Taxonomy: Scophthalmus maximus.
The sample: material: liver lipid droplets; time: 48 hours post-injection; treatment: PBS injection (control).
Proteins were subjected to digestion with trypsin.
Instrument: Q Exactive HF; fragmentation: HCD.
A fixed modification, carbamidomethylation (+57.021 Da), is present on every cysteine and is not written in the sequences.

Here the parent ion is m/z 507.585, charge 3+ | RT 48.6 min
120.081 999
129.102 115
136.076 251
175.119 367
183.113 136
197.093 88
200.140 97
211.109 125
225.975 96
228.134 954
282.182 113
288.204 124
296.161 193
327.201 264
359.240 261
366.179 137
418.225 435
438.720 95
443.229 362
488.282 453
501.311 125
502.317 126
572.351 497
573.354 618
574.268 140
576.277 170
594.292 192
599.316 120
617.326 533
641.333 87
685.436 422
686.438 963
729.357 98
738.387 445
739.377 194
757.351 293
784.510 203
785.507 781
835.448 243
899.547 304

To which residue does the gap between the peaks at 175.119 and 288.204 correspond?
Gap: 113.085 | Match: leucine or isoleucine (L/I) | Residue mass: 113.084

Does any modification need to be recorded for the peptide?
Negative.

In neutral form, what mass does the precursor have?
That works out to 1519.733 Da: (m/z − 1.00728) × 3.

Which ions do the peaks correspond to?
175.12: y_1, 288.20: y_2, 359.24: y_3, 488.28: y_4, 617.33: y_5, 366.18: b_3, 594.29: b_5, 757.35: b_6, 599.32: y_5-H2O, 211.11: b_2-H2O, 576.28: b_5-H2O, 729.36: a_6, 120.08: imm(F), 136.08: imm(Y)

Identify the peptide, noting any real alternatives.
#1 EVHLDYFEEAIR: 0.99
Likely interfering peptide: LNVLANVIR, charge 2, m/z 506.32; its peaks: 228.13: b_2, 327.20: b_3, 501.31: y_4, 572.35: y_5, 685.44: y_6